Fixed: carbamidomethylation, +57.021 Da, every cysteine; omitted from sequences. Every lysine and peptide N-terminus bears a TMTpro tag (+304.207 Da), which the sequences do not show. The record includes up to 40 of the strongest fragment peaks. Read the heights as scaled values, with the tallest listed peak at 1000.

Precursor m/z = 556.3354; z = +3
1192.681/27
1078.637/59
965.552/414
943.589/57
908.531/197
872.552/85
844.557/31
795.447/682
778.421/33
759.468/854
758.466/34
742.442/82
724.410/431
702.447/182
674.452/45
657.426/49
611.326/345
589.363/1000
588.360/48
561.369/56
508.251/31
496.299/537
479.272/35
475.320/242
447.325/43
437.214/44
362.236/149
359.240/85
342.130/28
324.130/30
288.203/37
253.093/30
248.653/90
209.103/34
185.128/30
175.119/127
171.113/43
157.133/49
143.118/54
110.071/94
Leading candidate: GLNLGLALDHALR
Confidence in the match: confident
Competing matches: none close
Molecular formula: C68[13C]7H128N20[15N]2O20; Error: -0.4 ppm; Measured neutral mass: 1665.984 Da
Marked peaks:
1192.681/27 [y11+]
1078.637/59 [y10+]
965.552/414 [y9+]
943.589/57 [b7+]
908.531/197 [y8+]
872.552/85 [b6+]
844.557/31 [a6+]
795.447/682 [y7+]
778.421/33 [y7-NH3+]
759.468/854 [b5+]
758.466/34 [unassigned]
742.442/82 [b5-NH3+]
724.410/431 [y6+]
702.447/182 [b4+]
674.452/45 [a4+]
657.426/49 [unassigned]
611.326/345 [y5+]
589.363/1000 [b3+]
588.360/48 [unassigned]
561.369/56 [a3+]
508.251/31 [unassigned]
496.299/537 [y4+]
479.272/35 [y4-NH3+]
475.320/242 [b2+]
447.325/43 [a2+]
437.214/44 [internal-ALDH]
362.236/149 [b1+]
359.240/85 [y3+]
342.130/28 [unassigned]
324.130/30 [internal-DHA]
288.203/37 [y2+]
253.093/30 [internal-DH]
248.653/90 [y4++]
209.103/34 [internal-HA]
185.128/30 [internal-LA]
175.119/127 [y1+]
171.113/43 [internal-LG]
157.133/49 [internal-LA-CO]
143.118/54 [internal-LG-CO]
110.071/94 [imm. H]

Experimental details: The sample is from Rattus norvegicus. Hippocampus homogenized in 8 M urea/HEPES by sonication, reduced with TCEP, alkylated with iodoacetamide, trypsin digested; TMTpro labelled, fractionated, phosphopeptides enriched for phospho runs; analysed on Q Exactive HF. Recorded for this sample: material: hippocampus; time: aged (70 weeks old at start); tmt mix: ethanol gavage and water gavage rats; fraction: 14. The proteins were cleaved with trypsin. The peptides were measured on Q Exactive HF.